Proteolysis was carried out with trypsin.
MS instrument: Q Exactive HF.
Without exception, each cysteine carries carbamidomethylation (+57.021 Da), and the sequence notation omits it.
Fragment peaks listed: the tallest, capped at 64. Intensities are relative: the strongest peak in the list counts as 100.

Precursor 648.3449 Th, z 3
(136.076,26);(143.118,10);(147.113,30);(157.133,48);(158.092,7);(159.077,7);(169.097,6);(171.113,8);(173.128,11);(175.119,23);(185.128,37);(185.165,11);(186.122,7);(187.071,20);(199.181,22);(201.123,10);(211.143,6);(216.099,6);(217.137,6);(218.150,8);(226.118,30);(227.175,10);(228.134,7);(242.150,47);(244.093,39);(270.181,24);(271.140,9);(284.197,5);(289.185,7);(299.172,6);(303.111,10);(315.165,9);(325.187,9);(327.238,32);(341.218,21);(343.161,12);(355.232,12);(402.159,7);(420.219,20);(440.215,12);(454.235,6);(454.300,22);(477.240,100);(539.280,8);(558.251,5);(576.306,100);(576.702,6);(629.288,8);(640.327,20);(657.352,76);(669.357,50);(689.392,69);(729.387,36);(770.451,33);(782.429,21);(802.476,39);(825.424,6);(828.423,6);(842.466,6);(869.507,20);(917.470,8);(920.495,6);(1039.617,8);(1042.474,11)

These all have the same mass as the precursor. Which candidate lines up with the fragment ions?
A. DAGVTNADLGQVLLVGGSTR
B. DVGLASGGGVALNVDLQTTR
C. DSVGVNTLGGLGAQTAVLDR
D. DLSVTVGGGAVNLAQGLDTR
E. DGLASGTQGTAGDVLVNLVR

Choice A, DAGVTNADLGQVLLVGGSTR. Series b and y, matched ions: 12 for A, 1 for B, 1 for C, 2 for D and 1 for E.

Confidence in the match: 0.99
Peak identities: 158.092 y1-NH3+ | 159.077 a2+ | 175.119 y1+ | 187.071 b2+ | 216.099 a3+ | 228.134 int(AGV) | 244.093 b3+ | 270.181 int(LVG) | 299.172 int(LGQ) | 315.165 a4+ | 341.218 int(QVL) | 343.161 b4+ | 402.159 int(TNAD) | 420.219 y4+ | 454.300 int(QVLL) | 477.240 y5+ | 558.251 b6+ | 576.306 y6+ | 629.288 b7+ | 689.392 y7+ | 802.476 y8+ | 1042.474 b11+